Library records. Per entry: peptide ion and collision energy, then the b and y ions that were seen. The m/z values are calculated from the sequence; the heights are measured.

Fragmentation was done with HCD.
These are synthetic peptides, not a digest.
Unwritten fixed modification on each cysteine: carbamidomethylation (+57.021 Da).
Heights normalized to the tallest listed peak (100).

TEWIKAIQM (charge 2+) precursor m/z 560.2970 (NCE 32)
	150.058/45 y1
	231.098/100 b2
	278.117/17 y2
	391.201/3 y3
	417.177/43 b3
	462.238/3 y4
	530.261/15 b4
	590.333/53 y5
	658.356/5 b5
	703.417/33 y6
	729.393/35 b6
	842.477/20 b7
	889.496/53 y7
	970.536/4 b8

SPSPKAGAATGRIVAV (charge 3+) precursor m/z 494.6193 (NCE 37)
	118.086/71 y1
	185.092/100 b2
	189.123/44 y2
	272.124/18 b3
	284.658/2 b6++
	288.192/1 y3
	348.687/3 b8++
	358.227/1 y7++
	369.177/4 b4
	401.276/1 y4
	541.291/46 b12++
	557.341/12 y12++
	568.309/7 b6
	597.833/16 b13++
	605.867/10 y13++
	614.398/45 y6
	625.330/6 b7
	647.367/14 b14++
	649.383/7 y14++
	682.886/6 b15++
	696.367/15 b8
	715.446/54 y7
	767.405/5 b9
	786.483/23 y8
	857.520/7 y9
	914.542/27 y10
	985.579/33 y11
	1113.674/6 y12
	1210.727/1 y13

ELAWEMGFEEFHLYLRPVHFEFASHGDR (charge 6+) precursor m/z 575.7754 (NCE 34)
	175.119/90 y1
	242.617/58 y4++
	243.134/60 b2
	286.133/55 y5++
	314.171/36 b3
	321.651/33 y6++
	347.167/91 y3
	395.186/61 y7++
	484.226/70 y4
	500.250/17 b4
	533.241/31 y9++
	556.618/14 y14+++
	571.258/97 y5
	601.771/24 y10++
	610.973/46 y15+++
	629.293/34 b5
	642.295/79 y6
	648.667/73 y16+++
	694.354/100 y17+++
	699.831/25 y12++
	743.376/64 y18+++
	786.391/56 y19+++
	789.364/78 y7
	829.405/86 y20+++
	834.424/31 y14++
	897.435/49 y22+++
	915.955/87 y15++
	918.406/39 y8
	972.497/74 y16++
	1041.027/19 y17++
	1065.475/24 y9

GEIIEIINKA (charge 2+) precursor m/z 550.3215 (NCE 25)
	187.071/45 b2
	218.150/12 y2
	300.155/93 b3
	332.193/29 y3
	344.205/1 y6++
	400.747/8 y7++
	413.239/24 b4
	445.277/33 y4
	457.289/24 y8++
	505.798/3 b9++
	521.811/1 y9++
	542.282/23 b5
	558.361/38 y5
	655.366/22 b6
	687.404/100 y6
	768.450/7 b7
	800.488/81 y7
	882.493/2 b8
	913.572/24 y8
	1010.588/1 b9